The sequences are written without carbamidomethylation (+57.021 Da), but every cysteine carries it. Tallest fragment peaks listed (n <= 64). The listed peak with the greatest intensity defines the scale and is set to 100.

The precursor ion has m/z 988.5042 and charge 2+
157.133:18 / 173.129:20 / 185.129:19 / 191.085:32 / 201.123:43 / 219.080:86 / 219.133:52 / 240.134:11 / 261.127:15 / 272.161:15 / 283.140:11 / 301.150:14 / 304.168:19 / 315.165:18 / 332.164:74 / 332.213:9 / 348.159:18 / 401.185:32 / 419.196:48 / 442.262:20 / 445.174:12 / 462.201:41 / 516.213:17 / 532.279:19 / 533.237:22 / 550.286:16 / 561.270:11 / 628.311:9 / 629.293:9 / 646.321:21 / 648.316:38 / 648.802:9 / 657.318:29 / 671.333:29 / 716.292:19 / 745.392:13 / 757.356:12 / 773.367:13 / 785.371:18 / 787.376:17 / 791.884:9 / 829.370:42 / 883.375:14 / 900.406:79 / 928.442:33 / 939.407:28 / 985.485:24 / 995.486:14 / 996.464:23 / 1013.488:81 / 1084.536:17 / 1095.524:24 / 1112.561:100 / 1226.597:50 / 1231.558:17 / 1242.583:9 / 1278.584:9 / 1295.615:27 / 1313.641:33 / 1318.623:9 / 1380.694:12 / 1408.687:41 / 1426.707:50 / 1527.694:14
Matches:
1. ALKENDNDIVNSIM(+15.99)ALSI 99%
PTMs: oxidation on M14
Species: Sordaria macrospora
Order taken from the database: A1-L2, K3-E4, N5-D6, S17-I18
Assigned peaks:
219.133: y2
332.213: y3
550.286: y5
185.129: b2
442.262: b4
671.333: b6
785.371: b7
900.406: b8
1013.488: b9
1112.561: b10
1226.597: b11
1313.641: b12
657.318: b12 2+
1426.707: b13
787.376: b14 2+
201.123: y2-H2O
532.279: y5-H2O
883.375: b8-NH3
995.486: b9-H2O
996.464: b9-NH3
1095.524: b10-NH3
1295.615: b12-H2O
648.316: b12-H2O 2+
648.802: b12-NH3 2+
1408.687: b13-H2O
157.133: a2
985.485: a9
191.085: int(M(+15.99)A-CO)
219.080: int(M(+15.99)A)
261.127: int(IM(+15.99))
272.161: int(ALS)
283.140: int(VNS-H2O)
301.150: int(VNS)
315.165: int(NSI)
332.164: int(IM(+15.99)A)
348.159: int(SIM(+15.99))
419.196: int(SIM(+15.99)A)
462.201: int(NSIM(+15.99))

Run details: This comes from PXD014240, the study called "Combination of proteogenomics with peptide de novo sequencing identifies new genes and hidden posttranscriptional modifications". The sample comes from Sordaria macrospora. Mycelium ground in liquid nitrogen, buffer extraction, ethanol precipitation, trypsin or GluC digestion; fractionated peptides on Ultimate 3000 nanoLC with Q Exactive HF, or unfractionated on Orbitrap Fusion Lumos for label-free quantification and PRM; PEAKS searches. Sample details: strain: R19027 (wild type); genotype: wild type; genome: PRJNA391581; material: mycelium; time: 7 days; medium: BMM liquid medium; method: trypsin digestion, pH 8. Proteins were proteolysed with trypsin.